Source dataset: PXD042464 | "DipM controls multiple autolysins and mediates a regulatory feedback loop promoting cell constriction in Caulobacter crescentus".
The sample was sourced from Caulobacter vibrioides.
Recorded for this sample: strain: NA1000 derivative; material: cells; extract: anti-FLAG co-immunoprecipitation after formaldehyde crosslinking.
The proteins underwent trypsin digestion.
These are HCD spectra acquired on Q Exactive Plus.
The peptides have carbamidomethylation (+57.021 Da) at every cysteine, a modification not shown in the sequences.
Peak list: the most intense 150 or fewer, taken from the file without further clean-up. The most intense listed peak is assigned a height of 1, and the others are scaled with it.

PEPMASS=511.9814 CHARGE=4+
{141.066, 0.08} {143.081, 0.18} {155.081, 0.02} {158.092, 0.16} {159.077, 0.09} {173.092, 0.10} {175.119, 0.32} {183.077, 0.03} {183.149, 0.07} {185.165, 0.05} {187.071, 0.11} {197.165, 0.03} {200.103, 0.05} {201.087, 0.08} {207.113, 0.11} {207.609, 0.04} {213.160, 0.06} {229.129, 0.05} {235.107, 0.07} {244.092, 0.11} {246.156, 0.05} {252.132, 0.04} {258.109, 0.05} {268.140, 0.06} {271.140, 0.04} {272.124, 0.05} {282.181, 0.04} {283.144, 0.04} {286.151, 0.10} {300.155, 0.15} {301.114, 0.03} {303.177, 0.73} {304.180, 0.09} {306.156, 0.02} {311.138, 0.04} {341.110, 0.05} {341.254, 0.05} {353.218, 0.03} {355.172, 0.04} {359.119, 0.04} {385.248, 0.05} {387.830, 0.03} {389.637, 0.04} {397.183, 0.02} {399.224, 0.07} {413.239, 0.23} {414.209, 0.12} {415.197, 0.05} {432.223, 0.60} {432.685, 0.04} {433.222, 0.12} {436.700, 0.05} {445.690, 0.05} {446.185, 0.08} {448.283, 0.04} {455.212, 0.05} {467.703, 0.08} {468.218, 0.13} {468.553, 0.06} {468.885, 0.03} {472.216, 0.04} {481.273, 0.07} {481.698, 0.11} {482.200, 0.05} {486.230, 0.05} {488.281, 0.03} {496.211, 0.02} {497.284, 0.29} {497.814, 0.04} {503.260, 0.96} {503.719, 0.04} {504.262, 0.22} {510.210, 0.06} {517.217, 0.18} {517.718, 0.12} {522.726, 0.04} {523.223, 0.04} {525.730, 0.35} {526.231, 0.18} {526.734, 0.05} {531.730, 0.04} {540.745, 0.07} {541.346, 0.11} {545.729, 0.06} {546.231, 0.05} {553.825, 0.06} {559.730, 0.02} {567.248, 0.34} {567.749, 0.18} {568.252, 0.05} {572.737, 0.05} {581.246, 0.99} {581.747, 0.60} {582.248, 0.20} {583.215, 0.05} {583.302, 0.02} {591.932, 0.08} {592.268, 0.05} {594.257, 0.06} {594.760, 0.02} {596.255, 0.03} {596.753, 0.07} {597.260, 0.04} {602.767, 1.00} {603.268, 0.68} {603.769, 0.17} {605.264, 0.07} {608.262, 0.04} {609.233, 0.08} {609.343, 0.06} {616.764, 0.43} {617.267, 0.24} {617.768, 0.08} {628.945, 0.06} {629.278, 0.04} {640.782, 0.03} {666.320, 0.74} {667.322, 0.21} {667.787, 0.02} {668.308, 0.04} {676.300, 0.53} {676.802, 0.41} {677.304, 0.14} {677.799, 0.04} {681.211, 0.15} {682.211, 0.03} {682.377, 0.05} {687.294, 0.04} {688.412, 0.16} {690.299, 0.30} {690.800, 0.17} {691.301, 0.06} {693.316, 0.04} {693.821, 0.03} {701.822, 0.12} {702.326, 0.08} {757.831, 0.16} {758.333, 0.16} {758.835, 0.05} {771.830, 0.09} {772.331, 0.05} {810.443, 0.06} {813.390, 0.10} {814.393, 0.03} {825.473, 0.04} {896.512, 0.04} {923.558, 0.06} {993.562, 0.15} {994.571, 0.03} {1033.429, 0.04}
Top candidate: AAEAQGDPIAAQAFYAEGAR with a calcium ion in place of two protons (+37.947 Da) (unlocalised)
Probability: 90%
Source protein: Soluble lytic murein transglycosylase SdpA (sdpA, A0A0H3C7P1)
Position in protein: 386-405
Neutral mass: 2043.896 Da
Interpreted peaks: b2 at 143.081 | y1-NH3 at 158.092 | y1 at 175.119 | y4-H2O^2 at 207.609 | y2-NH3 at 229.129 | y2 at 246.156 | y5^2 at 252.132 | internal AEG at 258.109 | internal AAQ at 271.140 | b3 at 272.124 | internal PIA at 282.181 | y3-NH3 at 286.151 | y3 at 303.177 | y3+i at 304.180 | internal PIAA at 353.218 | y4-H2O at 414.209 | y4-NH3 at 415.197 | y4 at 432.223 | y4+i at 433.222 | internal PIAAQ at 481.273 | y5-NH3 at 486.230 | y5 at 503.260 | y5+i at 504.262 | y6 at 666.320 | y6+i at 667.322 | b7 at 681.211 | b7+i at 682.211 | y7 at 813.390 | y7+i at 814.393 | b11 at 1033.429